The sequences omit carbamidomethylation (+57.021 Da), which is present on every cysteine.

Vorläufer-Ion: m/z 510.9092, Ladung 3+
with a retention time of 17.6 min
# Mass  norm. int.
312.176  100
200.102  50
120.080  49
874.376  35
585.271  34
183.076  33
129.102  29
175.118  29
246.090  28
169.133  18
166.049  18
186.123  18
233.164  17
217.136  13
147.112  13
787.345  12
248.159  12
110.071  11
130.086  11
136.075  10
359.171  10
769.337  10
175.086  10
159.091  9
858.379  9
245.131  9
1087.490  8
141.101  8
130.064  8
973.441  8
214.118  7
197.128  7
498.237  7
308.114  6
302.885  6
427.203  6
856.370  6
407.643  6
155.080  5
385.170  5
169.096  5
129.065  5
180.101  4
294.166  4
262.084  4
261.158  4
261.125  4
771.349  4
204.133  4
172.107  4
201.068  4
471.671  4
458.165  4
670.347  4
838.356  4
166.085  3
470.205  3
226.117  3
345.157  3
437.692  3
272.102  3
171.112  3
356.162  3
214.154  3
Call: AQIMNVSW[+15.9949]SADHR
Confidence: 75%
Explained peaks: Imm-H at 110.071; Imm-W at 159.091; a2 at 172.107; y1 at 175.118; b2-NH3 at 183.076; int. NV-CO at 186.123; b2 at 200.102; int. NV at 214.118; int. IM-CO at 217.136; int. IM at 245.131; int. MN at 246.090; y2-H2O at 294.166; y2 at 312.176; int. MNV at 345.157; int. IMN at 359.171; y6-H2O 2+ at 385.170; y3 at 427.203; y7 2+ at 437.692; y4 at 498.237; y5 at 585.271; y6-H2O at 769.337; y6 at 787.345; y7-H2O at 856.370; y7 at 874.376; y8 at 973.441; y9 at 1087.490

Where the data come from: The specimen is from Mus musculus. Recorded for this sample: genotype: wild type; treatment: anti-DBT antibody pull-down. The sample was digested using trypsin. Fragmentation by HCD; spectra measured on Q Exactive.